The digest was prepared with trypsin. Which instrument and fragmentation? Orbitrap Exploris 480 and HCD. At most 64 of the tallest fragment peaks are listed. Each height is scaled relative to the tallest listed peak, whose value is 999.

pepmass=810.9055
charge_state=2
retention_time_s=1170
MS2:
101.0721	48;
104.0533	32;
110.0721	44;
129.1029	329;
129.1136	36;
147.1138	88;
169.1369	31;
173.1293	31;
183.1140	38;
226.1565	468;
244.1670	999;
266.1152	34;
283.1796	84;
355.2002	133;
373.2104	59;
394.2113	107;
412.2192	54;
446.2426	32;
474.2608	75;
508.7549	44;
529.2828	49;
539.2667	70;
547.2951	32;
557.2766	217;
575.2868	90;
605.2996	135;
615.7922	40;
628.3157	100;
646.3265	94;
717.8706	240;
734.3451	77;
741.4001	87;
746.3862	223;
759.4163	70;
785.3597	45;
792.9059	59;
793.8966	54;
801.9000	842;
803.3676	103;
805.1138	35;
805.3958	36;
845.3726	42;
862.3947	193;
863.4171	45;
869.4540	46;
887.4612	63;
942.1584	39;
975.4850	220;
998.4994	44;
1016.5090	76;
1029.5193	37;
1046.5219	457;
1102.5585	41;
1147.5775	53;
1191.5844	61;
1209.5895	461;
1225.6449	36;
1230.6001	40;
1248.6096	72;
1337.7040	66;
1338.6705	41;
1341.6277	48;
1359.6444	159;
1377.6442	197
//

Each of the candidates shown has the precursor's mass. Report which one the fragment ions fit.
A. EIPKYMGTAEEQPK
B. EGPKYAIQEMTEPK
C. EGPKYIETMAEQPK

Answer: B
Ion matches (b and y): 4 for A, 21 for B and 10 for C.

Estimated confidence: very strong
Fragment annotation: 147.11 y1 | 244.17 y2 | 373.21 y3 | 474.26 y4 | 605.30 y5 | 734.35 y6 | 862.39 y7 | 975.49 y8 | 1046.52 y9 | 1209.59 y10 | 1337.70 y11 | 717.87 y12++ | 746.39 y13++ | 412.22 b4 | 575.29 b5 | 646.33 b6 | 759.42 b7 | 887.46 b8 | 1016.51 b9 | 508.75 b9++ | 1248.61 b11 | 1377.64 b12 | 129.10 y1-H2O | 226.16 y2-H2O | 355.20 y3-H2O | 845.37 y7-NH3 | 1191.58 y10-H2O | 266.12 b3-H2O | 394.21 b4-H2O | 557.28 b5-H2O | 628.32 b6-H2O | 741.40 b7-H2O | 869.45 b8-H2O | 998.50 b9-H2O | 1230.60 b11-H2O | 615.79 b11-H2O++ | 1359.64 b12-H2O | 801.90 precursor-H2O++ | 283.18 internal GPK | 446.24 internal GPKY | 101.07 Q immonium | 104.05 M immonium